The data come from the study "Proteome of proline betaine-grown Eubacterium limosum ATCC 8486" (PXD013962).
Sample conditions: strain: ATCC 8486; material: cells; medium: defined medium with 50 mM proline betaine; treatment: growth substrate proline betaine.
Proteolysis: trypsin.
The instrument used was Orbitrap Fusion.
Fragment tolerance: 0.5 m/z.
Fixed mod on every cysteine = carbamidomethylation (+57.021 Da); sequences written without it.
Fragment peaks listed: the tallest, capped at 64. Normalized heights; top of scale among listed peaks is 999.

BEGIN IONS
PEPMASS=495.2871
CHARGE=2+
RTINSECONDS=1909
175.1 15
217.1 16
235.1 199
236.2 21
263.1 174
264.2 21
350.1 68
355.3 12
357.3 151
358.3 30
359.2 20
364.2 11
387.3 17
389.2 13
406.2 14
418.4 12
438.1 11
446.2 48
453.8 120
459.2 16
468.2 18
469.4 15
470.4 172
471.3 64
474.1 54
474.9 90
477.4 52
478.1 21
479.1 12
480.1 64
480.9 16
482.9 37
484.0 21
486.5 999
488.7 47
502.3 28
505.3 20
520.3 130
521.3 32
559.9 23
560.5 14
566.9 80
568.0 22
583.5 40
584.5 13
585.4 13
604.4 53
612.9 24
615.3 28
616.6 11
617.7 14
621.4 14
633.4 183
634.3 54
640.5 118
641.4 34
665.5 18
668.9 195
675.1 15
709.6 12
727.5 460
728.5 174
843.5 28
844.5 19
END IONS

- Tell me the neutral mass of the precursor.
  It comes to 988.560 Da, via (m/z − 1.00728) × 2.

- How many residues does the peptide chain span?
  Its length is 9 residues.

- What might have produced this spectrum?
  DFSGIIPIK
Confidence in the match: 99%
Close rivals: none found

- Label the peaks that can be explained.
  y(3)	357.3
y(4)	470.4
y(5)	583.5
y(6)	640.5
y(7)	727.5
b(2)	263.1
b(3)	350.1
b(5)	520.3
b(6)	633.4
b(8)	843.5
b(5)-H2O	502.3
b(6)-H2O	615.3
a(2)	235.1
parent-H2O++	486.5
y(3) isotope	358.3
y(4) isotope	471.3
b(5) isotope	521.3
y(5) isotope	584.5
b(6) isotope	634.3
y(6) isotope	641.4
y(7) isotope	728.5
b(8) isotope	844.5